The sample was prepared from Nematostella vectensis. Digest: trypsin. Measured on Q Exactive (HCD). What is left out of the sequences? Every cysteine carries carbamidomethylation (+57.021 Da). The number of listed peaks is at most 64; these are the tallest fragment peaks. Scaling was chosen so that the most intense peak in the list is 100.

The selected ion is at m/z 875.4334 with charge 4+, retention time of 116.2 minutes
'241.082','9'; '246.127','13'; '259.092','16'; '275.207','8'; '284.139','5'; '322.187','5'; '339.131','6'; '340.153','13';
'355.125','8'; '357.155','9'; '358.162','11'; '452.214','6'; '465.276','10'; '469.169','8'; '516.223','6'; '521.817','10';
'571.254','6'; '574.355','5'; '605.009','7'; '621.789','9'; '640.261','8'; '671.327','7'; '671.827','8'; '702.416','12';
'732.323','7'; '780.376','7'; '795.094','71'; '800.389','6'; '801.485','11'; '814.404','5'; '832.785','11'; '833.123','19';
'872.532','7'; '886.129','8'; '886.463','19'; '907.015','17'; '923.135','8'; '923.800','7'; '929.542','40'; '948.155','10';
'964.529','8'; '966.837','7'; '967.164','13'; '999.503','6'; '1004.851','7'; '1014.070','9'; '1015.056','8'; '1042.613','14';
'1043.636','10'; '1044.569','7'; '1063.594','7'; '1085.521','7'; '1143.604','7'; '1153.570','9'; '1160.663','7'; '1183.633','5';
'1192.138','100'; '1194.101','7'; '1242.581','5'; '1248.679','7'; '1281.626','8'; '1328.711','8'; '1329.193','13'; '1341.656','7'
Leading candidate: EVEENGGQCLPCVVDIRDESAVLGAVQEAVKK, probable
Modified residues: only the fixed ones
Formula: C146H244N42O53S2
Monoisotopic mass: 3497.7130 Da
Error: -2.4 ppm
Matched intensity: 70%
Bond coverage: 18 of 31
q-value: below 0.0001
Species: Nematostella vectensis
Precursor neutral mass: 3497.704 Da
Peak identities: internal-EE-H2O = 241.082, internal-EE = 259.092, y2 = 275.207, b3-H2O = 340.153, internal-NGGQ = 357.155, b3 = 358.162, y9(2+) = 465.276, y10(2+) = 521.817, internal-PCVVD = 571.254, y5 = 574.355, y17(3+) = 605.009, b6-H2O = 640.261, y6 = 702.416, y22(3+) = 795.094, y7 = 801.485, y23(3+) = 832.785, y23(3+) M+1 = 833.123, y8 = 872.532, y24(3+) = 886.129, y24(3+) M+1 = 886.463, y17(2+) = 907.015, y9 = 929.542, y18(2+) = 964.529, y27(3+) = 966.837, y27(3+) M+1 = 967.164, y28(3+) = 1004.851, y19(2+) = 1014.070, y10 = 1042.613, y20(2+) = 1063.594, y21(2+) = 1143.604, y22-NH3(2+) = 1183.633, y22(2+) = 1192.138, y23(2+) = 1248.679, y24(2+) = 1328.711